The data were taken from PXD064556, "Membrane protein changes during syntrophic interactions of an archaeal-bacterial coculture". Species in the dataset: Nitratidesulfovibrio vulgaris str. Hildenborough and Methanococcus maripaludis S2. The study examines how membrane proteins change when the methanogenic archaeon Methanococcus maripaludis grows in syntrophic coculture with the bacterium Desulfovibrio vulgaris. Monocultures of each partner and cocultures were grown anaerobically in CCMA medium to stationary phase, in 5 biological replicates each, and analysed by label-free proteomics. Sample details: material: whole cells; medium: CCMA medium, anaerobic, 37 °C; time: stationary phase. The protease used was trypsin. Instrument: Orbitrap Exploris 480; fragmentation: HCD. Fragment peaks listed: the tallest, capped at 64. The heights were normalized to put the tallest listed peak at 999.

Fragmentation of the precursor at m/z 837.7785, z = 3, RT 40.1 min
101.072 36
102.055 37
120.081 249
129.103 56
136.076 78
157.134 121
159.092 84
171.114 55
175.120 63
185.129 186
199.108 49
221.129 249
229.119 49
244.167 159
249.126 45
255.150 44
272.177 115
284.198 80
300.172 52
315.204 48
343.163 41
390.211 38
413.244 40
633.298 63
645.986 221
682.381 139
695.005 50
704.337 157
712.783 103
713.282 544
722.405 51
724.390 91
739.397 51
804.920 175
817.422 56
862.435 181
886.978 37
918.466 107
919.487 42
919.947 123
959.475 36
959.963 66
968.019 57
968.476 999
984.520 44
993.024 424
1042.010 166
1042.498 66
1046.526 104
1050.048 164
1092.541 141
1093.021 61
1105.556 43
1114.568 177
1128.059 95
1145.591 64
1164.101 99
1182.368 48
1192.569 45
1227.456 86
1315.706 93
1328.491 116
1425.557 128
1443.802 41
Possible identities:
#1 ALVENPDETVKGLVQTIANEGGTR	99%
PTMs: none
Chemical formula: C106H179N31O39
Calculated mass: 2510.2976 Da
Precursor mass error: +6.4 ppm
Share of listed intensity explained: 33%
Bonds covered: 15 of 23
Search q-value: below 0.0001
From protein: Uncharacterized protein (DVU_0501, Q72ER8)
Protein's organism: Nitratidesulfovibrio vulgaris
Precursor neutral mass: 2510.314 Da
Order not fixed by the main ion series: A1-L2, P6-D7, E8-V10, G12-L13, N19-E20, G21-T23
Fragment assignments: 175.120 y1, 390.211 y4, 633.298 y6, 704.337 y7, 817.422 y8, 918.466 y9, 1046.526 y10, 1145.591 y11, 1315.706 y13, 1443.802 y14, 722.405 y14^2+, 886.978 y17^2+, 993.024 y19^2+, 1050.048 y20^2+, 1114.568 y21^2+, 1164.101 y22^2+, 185.129 b2, 284.198 b3, 413.244 b4, 984.520 y19-17^2+, 1105.556 y21-18^2+, 724.390 b14-18^2+, 157.134 a2, 343.163 int VEN, 101.072 Imm-Q, 102.055 Imm-E